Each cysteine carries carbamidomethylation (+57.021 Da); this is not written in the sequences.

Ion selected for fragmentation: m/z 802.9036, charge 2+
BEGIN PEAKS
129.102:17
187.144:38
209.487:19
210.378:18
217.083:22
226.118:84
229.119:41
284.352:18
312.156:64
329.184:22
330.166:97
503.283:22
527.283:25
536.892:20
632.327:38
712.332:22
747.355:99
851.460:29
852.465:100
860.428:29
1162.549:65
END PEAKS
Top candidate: IDTLNSTLN[+0.9840]ELENK
Certainty: 98%
Modified residues: deamidation on N9 | Molecular formula: C67H113N17O28 | Error: -0.9 ppm | Backbone bonds with an ion: 7 of 13 | Source protein: Lamin-C-like (LOC113501742, A0A7E5WDM1) | Measured neutral mass: 1603.793 Da | Stretches of unproven order: I1-D2, N5-T7, L11-K14
Explained peaks: y1-H2O 129.102; internal DT 217.083; b2 229.119; b3-H2O 312.156; internal TLN 329.184; b3 330.166; y4 503.283; y5 632.327; y6 747.355; y7 860.428; y10 1162.549

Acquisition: The study's record names Spodoptera frugiperda and Trichoplusia ni. Conditions of this sample: strain: High Five; material: cells; extract: tryptic peptides, high pH reversed-phase prefractionated; method: MaxQuant Andromeda peak list, HCD FTMS. Digestion of the proteins employed trypsin. Fragment m/z values are singly charged equivalents where a charge could be assigned, and as recorded otherwise.